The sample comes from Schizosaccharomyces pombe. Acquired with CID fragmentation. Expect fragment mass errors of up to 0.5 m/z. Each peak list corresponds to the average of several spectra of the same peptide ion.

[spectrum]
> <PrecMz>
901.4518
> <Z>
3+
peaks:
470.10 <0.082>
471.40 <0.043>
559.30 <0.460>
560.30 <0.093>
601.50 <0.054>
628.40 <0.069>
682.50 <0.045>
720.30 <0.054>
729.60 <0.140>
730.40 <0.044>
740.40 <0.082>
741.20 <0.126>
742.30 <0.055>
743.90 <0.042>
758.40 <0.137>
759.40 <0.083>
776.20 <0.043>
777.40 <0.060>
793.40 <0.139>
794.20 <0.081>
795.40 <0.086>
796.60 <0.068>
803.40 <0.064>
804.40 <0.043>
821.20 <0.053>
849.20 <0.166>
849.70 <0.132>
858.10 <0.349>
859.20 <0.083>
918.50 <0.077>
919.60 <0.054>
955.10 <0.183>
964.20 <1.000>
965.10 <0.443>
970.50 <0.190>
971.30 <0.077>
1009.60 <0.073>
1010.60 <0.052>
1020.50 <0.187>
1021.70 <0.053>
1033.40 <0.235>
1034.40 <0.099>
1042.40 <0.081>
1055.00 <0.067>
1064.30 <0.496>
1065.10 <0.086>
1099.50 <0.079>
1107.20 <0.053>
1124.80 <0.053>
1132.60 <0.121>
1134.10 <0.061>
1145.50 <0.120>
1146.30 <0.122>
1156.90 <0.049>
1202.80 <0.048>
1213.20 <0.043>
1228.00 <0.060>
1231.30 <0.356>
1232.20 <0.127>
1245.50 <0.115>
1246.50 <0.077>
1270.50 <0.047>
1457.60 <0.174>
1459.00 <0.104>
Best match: QLGNYSLPDEKPDLVDDSDEVLLK
Confidence: 99%
Lower-ranked matches: n/a
Modified residues: none; Chemical formula: C118H188N28O44; Theoretical neutral mass: 2701.3334 Da; Protein: Multifunctional methyltransferase subunit trm112 (trm112, Q09723); Organism: Schizosaccharomyces pombe
Identified fragments:
b10²⁺	559.30
y13²⁺ or b13²⁺	729.60
b7	776.20
y14²⁺	793.40
y7	803.40
y7+i	804.40
y15²⁺	858.10
y8	918.50
y8+i	919.60
y17-H2O²⁺	955.10
y17²⁺	964.20
y18²⁺	1020.50
y9	1033.40
y9+i	1034.40
b19-H2O²⁺	1042.40
y19-H2O²⁺	1055.00
y19²⁺	1064.30
b10-H2O	1099.50
y10	1132.60
y20²⁺	1145.50
y22²⁺	1231.30
b11 or y11	1245.50
y13 or b13	1457.60